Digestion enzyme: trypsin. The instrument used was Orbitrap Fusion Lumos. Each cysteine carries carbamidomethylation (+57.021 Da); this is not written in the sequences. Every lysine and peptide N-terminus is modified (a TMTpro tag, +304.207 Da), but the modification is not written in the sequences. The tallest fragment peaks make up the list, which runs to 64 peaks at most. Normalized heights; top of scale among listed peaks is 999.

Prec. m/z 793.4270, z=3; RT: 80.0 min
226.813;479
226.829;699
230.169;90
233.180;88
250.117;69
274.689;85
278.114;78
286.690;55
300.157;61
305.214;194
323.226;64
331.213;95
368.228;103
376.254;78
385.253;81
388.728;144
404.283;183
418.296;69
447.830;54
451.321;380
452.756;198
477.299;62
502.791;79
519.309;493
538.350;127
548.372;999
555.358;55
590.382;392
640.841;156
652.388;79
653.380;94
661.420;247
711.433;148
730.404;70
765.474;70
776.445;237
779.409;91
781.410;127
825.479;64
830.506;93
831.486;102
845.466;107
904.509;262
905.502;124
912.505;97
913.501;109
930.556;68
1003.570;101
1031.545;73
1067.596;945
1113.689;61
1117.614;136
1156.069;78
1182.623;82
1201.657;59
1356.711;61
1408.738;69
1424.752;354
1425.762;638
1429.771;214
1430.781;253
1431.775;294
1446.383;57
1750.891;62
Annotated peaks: y(1) +K 451.321, y(2) +P 548.372, y(2)^2 274.689, y(3) +Y 711.433, y(4) +N 825.479, y(5) +S 912.505, b(1) +A 376.254, b(2) +T 477.299, b(3) +L 590.382, b(4) +A 661.420, b(5) +D 776.445, b(6) +Q 904.509, b(7) +V 1003.570, b(8) +N 1117.614, int(LAD) 300.157, cleaved tag 305.214, y(5)+i 913.501
Candidate peptides:
#1 ATLADQVNYWSNYPK, probability 0.99
Modified residues: only the fixed ones; Formula: C97[13C]14H166N22[15N]4O31; Precursor error: +1.2 ppm; Cleavages seen: 13 of 14; Order not fixed by the main ion series: Y9-W10